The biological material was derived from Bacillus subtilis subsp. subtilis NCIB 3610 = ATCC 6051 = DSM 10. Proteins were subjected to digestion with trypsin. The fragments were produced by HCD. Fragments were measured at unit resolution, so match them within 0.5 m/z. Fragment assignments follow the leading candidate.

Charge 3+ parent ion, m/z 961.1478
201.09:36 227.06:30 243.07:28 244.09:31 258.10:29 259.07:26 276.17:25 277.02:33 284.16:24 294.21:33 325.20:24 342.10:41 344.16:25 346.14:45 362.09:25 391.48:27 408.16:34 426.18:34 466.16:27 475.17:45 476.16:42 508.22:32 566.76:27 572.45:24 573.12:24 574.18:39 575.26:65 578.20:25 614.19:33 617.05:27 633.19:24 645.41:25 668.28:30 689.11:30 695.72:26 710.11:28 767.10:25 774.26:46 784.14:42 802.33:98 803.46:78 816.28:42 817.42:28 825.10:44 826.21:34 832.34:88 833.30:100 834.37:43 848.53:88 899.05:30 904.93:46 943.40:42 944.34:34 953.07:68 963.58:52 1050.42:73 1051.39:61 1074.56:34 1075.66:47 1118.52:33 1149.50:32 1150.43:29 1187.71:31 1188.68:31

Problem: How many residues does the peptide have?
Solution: It contains 25 residues.

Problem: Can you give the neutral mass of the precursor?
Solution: It comes to 2880.422 Da, via (m/z − 1.00728) × 3.

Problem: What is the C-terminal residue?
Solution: K, lysine.

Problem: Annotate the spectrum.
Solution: {"y2 +FK": 294.21, "y4 +TL": 508.22, "y7 +PLN": 832.34, "y9 +IE": 1074.56, "b3 +SHH": 362.09, "b5 +NV": 575.26, "b7 +GG": 689.11, "b8 +L": 802.33, "b11²⁺ +PED": 572.45, "b13²⁺ +M(ox)Q": 710.11, "y2-H2O": 276.17, "b3-H2O": 344.16, "y10 or b21²⁺": 1187.71}

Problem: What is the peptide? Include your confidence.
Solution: SHHNVGGLPEDM(ox)QFELIEPLNTLFK
Confidence: near certain, 99%

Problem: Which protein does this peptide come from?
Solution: GMP synthase [glutamine-hydrolyzing] (guaA, P29727), residues 345 to 369.